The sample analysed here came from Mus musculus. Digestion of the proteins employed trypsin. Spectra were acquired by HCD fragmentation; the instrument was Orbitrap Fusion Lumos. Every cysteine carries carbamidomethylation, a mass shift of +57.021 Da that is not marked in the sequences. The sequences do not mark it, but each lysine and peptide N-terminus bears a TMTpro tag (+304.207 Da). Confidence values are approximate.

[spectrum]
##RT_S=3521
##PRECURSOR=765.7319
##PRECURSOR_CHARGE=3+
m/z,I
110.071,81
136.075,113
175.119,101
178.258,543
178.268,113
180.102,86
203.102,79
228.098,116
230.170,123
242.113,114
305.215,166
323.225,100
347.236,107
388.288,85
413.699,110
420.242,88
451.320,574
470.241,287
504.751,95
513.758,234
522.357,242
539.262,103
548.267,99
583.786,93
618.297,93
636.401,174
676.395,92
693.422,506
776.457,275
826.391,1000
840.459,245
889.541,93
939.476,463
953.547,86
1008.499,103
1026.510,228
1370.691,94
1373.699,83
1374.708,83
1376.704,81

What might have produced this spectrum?
DSFGDLSSASAIM(+15.99)GNAK (99%)

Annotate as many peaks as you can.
{"tag ion": 305.215, "b1": 420.242, "y1": 451.320, "y2": 522.357, "y3": 636.401, "y4-NH3": 676.395, "y4": 693.422, "y5-CH4SO": 776.457, "b5": 826.391, "y5": 840.459, "y6-CH4SO": 889.541, "b6": 939.476, "y6": 953.547, "b7-H2O": 1008.499, "b7": 1026.510}

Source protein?
Hemoglobin subunit beta-1 (Hbb-b1, P02088), residues 44 to 60 (not unique: other genes encoding it, 3).

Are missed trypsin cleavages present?
Zero.